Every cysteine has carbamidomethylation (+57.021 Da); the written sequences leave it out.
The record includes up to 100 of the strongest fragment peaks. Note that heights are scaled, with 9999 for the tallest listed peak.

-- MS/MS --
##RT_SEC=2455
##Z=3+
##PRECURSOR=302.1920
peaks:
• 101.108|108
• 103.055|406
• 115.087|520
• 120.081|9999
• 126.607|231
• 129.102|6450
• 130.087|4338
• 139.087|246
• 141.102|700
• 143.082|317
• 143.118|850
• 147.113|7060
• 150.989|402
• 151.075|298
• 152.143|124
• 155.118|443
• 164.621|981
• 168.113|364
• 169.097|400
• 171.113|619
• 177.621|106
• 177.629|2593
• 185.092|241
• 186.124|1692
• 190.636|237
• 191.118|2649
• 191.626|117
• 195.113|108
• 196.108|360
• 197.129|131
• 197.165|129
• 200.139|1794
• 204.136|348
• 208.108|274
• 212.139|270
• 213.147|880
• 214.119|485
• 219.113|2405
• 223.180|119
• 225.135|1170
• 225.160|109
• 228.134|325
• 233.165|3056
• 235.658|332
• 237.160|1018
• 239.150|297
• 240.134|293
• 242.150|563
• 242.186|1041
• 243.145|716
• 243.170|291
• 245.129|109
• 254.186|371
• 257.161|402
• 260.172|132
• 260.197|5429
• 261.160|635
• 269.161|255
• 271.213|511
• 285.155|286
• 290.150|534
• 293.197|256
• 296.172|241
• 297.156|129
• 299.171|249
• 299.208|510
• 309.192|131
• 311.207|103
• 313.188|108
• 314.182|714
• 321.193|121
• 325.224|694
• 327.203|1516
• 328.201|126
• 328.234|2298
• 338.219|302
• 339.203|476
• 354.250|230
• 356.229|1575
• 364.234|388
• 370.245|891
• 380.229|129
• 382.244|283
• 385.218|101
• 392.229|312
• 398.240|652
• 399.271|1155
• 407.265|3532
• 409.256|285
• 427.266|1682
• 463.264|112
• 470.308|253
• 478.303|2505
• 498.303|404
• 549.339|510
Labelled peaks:
147.113 y1
260.197 y2
407.265 y3
204.136 y3++
478.303 y4
549.339 y5
186.124 b2
243.145 b3
356.229 b4
427.266 b5
498.303 b6
129.102 y1-H2O
130.087 y1-NH3
242.186 y2-H2O
243.170 y2-NH3
168.113 b2-H2O
169.097 b2-NH3
225.135 b3-H2O
338.219 b4-H2O
339.203 b4-NH3
409.256 b5-H2O
314.182 b7-H2O++
328.234 a4
399.271 a5
470.308 a6
115.087 internal AA-CO
143.082 internal AA
143.118 internal GL-CO
171.113 internal GL
191.118 internal AF-CO
219.113 internal AF
233.165 internal FL-CO
242.150 internal GLA
261.160 internal FL
290.150 internal AAF
299.208 internal KGL
313.188 internal GLAA
370.245 internal KGLA
101.108 K immonium
120.081 F immonium
Ranked matches:
- GKGLAAFLK 0.99
Precursor error: -0.0 ppm
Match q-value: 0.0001

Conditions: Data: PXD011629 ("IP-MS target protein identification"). Experimental condition: material: SDS-PAGE gel band of immunoprecipitate; treatment: immunoprecipitation with monoclonal antibody; extract: antibody pull-down, in-gel digest. enzyme=trypsin. For these spectra the fragmentation method was HCD.